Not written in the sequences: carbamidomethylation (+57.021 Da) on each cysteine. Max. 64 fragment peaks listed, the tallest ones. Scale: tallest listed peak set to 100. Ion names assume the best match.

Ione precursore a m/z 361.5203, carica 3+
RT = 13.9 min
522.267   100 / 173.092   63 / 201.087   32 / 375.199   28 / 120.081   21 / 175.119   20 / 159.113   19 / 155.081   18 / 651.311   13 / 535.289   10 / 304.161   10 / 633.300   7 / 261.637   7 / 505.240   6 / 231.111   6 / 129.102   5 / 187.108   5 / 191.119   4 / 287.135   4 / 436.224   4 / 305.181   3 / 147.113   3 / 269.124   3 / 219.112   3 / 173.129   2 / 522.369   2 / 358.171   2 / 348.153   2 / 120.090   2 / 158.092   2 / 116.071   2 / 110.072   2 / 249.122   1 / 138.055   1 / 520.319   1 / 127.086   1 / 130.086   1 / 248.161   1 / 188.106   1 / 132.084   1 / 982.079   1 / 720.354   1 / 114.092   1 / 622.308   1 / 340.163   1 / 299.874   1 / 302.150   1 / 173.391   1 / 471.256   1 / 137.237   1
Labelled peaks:
- 175.119: y1
- 375.199: b3
- 188.106: b3 2+
- 522.267: b4
- 261.637: b4 2+
- 651.311: b5
- 158.092: y1-NH3
- 358.171: b3-NH3
- 505.240: b4-NH3
- 633.300: b5-H2O
- 120.081: imm. F
Call: KVM(+15.99)FEWAR, moderate, 65%
Neutral mass: 1081.539 Da

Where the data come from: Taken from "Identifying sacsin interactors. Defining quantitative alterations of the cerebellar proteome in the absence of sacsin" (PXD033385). The study's record names Homo sapiens and Mus musculus. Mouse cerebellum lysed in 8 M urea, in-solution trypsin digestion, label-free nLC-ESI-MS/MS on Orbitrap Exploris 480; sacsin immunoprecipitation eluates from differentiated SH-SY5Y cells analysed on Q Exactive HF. Recorded for this sample: strain: C57BL/6; material: cerebellum; genotype: Sacs knockout; extract: whole tissue lysate (8 M urea); method: Orbitrap Exploris 480. Cleaved with trypsin. Peptides were fragmented with HCD.